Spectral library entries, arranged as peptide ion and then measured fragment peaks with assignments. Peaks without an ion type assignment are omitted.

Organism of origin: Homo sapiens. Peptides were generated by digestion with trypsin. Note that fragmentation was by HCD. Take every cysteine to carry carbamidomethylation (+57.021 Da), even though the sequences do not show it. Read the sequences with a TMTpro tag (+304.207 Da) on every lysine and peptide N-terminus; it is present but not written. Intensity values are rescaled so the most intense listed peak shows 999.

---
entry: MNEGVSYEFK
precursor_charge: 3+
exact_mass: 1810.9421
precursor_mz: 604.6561
mass: [120.081, 136.075, 223.108, 251.103, 265.118, 293.113, 305.215, 436.256, 451.321, 550.299, 598.389, 679.344, 709.421, 727.431, 736.362, 807.437, 835.430, 904.452, 922.463]
intensity: [124, 999, 175, 38, 55, 42, 108, 85, 444, 107, 237, 92, 36, 93, 313, 70, 84, 108, 69]
label: ["imm F", "imm Y", "int(SY-CO)", "int(SY)", "int(YE-CO)", "int(YE)", "tag ion", "b1", "y1", "b2", "y2", "b3", "y3-H2O", "y3", "b4", "a5", "b5", "b6-H2O", "b6"]
Probability correct: 0.99

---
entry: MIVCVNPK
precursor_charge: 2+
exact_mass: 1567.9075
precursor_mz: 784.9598
mass: [305.215, 408.260, 436.256, 451.321, 548.374, 549.337, 648.409, 662.417, 780.444, 808.440, 879.514, 907.513, 921.517, 1020.583, 1021.551, 1133.671]
intensity: [327, 141, 639, 487, 999, 434, 328, 256, 102, 370, 69, 194, 149, 90, 375, 68]
label: ["tag ion", "a1", "b1", "y1", "y2", "b2", "b3", "y3", "a4", "b4", "a5", "b5", "y5", "y6", "b6", "y7"]
Probability correct: 0.99

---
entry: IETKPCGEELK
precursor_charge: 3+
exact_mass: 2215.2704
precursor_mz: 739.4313
mass: [305.215, 390.305, 418.300, 451.321, 540.851, 547.342, 564.405, 648.391, 693.448, 762.423, 826.944, 879.510, 883.487, 899.998, 1039.542, 1080.695, 1136.594]
intensity: [571, 215, 459, 881, 289, 335, 239, 200, 208, 116, 181, 208, 143, 111, 94, 131, 999]
label: ["tag ion", "a1", "b1", "y1", "b4 2+", "b2", "y2", "b3", "y3", "b8 2+", "b9 2+", "y5", "b10 2+", "y10 2+", "y6", "b4", "y7"]
Probability correct: 0.99

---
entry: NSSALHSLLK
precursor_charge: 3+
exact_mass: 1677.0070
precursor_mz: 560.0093
mass: [110.071, 225.098, 305.216, 442.289, 451.323, 457.755, 492.266, 501.272, 506.288, 548.808, 564.405, 575.314, 593.322, 636.365, 646.349, 664.359, 677.487, 749.447, 764.522, 777.443, 901.578]
intensity: [999, 48, 29, 51, 284, 157, 151, 176, 32, 32, 268, 28, 111, 85, 50, 538, 146, 100, 269, 538, 46]
label: ["imm H", "int(HS)", "tag ion", "y5-H2O 2+", "y1", "b6 2+", "b7-H2O 2+", "b7 2+", "b2", "b8-H2O 2+", "y2", "b3-H2O", "b3", "a4", "b4-H2O", "b4", "y3", "a5", "y4", "b5", "y5"]
Probability correct: 0.99

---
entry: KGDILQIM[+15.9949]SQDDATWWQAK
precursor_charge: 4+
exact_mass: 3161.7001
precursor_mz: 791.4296
mass: [159.092, 305.216, 451.322, 455.292, 511.830, 522.359, 568.372, 632.402, 633.396, 650.418, 688.943, 762.462, 836.497, 985.031, 1020.554, 1062.573, 1263.796]
intensity: [999, 156, 824, 120, 121, 567, 200, 539, 244, 318, 339, 185, 193, 96, 65, 118, 87]
label: ["imm W", "tag ion", "y1", "b3 2+", "b4 2+", "y2", "b5 2+", "b6 2+", "y3-NH3", "y3", "b7 2+", "b8 2+", "y4", "b12 2+", "b13 2+", "b14-NH3 2+", "b6"]
Probability correct: 0.99